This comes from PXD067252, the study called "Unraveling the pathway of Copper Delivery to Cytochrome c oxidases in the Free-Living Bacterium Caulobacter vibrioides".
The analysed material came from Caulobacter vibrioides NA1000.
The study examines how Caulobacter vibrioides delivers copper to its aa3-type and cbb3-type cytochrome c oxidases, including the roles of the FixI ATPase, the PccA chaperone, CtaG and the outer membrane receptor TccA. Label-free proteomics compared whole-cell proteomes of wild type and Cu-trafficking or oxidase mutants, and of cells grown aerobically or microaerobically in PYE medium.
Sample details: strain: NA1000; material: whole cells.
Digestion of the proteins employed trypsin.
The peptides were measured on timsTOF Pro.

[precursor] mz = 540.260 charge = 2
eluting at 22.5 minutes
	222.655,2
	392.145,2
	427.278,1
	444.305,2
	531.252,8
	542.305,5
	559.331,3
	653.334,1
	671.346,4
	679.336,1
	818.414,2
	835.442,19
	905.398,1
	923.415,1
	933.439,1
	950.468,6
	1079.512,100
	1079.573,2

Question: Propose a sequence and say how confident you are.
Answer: EDFEDLRR (prob. 99%)

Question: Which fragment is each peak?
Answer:
392.15 → b3+
427.28 → y3-NH3+
444.31 → y3+
531.25 → prec-H2O++
542.31 → y4-NH3+
559.33 → y4+
671.35 → y5-NH3+
818.41 → y6-NH3+
835.44 → y6+
905.40 → b7+
933.44 → y7-NH3+
950.47 → y7+
1079.51 → prec+

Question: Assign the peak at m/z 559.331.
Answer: m/z 559.331 is due to y4+, that is, the last 4 residues (DLRR), charge 1+.

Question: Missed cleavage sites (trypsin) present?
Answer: 1; cleavage was missed after R7.

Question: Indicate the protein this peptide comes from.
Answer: CsgG-related curli protein (CCNA_01766, A0A0H3C7C9), residues 113 to 120.

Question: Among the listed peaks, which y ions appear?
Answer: y3, y4, y6 and y7.